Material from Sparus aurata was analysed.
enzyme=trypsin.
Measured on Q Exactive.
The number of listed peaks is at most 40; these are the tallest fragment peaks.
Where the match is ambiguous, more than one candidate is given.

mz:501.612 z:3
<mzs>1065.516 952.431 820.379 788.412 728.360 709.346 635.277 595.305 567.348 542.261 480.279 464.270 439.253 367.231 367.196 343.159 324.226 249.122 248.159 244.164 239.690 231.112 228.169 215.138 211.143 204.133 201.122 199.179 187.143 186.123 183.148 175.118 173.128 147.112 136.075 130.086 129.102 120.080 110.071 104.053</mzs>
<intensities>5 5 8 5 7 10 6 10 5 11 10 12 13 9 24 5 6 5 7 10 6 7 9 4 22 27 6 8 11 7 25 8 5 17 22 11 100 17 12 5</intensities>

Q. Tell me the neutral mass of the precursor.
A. The m/z less the proton mass (1.00728), all multiplied by 3, is 1501.814 Da.

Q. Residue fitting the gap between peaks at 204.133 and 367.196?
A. The gap equals 163.063 and corresponds to tyrosine (Y), which has a residue mass of 163.063.

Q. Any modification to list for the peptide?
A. None.

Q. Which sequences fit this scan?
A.
- VKPLLDQNDLYGK - confident

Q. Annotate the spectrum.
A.
mz,ion
147.112,y1
204.133,y2
367.196,y3
480.279,y4
595.305,y5
709.346,y6
952.431,y8
1065.516,y9
228.169,b2
129.102,y1-H2O
130.086,y1-NH3
186.123,y2-H2O
820.379,y7-NH3
211.143,b2-NH3
324.226,int(PLL)
343.159,int(NDL)
439.253,int(PLLD)
136.075,imm Y

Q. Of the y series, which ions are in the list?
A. y1, y2, y3, y4, y5, y6, y8 and y9.

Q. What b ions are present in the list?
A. b2.

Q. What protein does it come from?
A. Splicing factor 3a, subunit 3 (SF3A3, A0A671W3R5), residues 200 to 212.

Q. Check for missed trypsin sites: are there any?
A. No missed sites.